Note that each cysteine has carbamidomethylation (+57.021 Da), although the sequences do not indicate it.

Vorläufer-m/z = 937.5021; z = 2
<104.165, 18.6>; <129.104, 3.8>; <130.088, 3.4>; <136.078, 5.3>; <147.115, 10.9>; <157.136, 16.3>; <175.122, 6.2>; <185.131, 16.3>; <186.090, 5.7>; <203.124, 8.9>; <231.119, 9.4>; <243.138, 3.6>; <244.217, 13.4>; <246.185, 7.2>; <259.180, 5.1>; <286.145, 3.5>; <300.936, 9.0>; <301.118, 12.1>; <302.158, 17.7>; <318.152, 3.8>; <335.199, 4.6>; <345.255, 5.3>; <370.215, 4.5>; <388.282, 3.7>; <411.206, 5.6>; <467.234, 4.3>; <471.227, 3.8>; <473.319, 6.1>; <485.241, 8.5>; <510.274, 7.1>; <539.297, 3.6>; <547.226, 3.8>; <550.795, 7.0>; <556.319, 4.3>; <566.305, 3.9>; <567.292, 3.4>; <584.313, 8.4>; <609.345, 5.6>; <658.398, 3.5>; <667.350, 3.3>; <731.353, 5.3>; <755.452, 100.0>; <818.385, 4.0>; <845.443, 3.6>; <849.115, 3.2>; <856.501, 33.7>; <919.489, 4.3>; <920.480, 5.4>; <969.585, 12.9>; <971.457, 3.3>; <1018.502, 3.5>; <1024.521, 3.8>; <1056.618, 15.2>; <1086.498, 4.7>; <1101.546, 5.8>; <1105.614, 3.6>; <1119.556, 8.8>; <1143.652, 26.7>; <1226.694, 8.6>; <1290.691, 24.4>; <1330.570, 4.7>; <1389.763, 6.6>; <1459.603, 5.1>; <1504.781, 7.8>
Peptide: AIGQDVM[+15.9949]SSLTPGQQVVK
Probability correct: 99%
Alternatives: none
PTMs: oxidation on M7
Formula: C79H136N22O28S
Precursor mass error: +15.0 ppm
Cleavages seen: 14 of 17
Protein match: Signal recognition particle protein (ffh, A0A1D2K7G6)
Protein's organism: Brochothrix thermosphacta
Neutral mass: 1872.990 Da
Peak assignments: 129.104 = y1-H2O, 130.088 = y1-NH3, 147.115 = y1, 157.136 = a2, 185.131 = b2, 186.090 = int(GQ), 246.185 = y2, 301.118 = int(GQD), 345.255 = y3, 370.215 = b4, 411.206 = int(PGQQ), 467.234 = b5-H2O, 473.319 = y4, 485.241 = b5, 510.274 = int(PGQQV), 556.319 = a6, 566.305 = b6-H2O, 567.292 = b6-NH3, 584.313 = b6, 609.345 = int(PGQQVV), 658.398 = y6, 667.350 = b7-CH4SO, 731.353 = b7, 755.452 = y7, 818.385 = b8, 845.443 = y16++, 856.501 = y8, 969.585 = y9, 1018.502 = b10, 1056.618 = y10, 1101.546 = b11-H2O, 1119.556 = b11, 1143.652 = y11, 1226.694 = y12-CH4SO, 1290.691 = y12, 1389.763 = y13, 1504.781 = y14

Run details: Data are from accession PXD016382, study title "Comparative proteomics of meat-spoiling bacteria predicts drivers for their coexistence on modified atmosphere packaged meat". Recorded for this sample: material: bacterial cells; medium: meat simulation medium; time: exponential growth phase. Digestion: trypsin. Mass spectrometer: Q Exactive HF-X. Fragmentation method: HCD.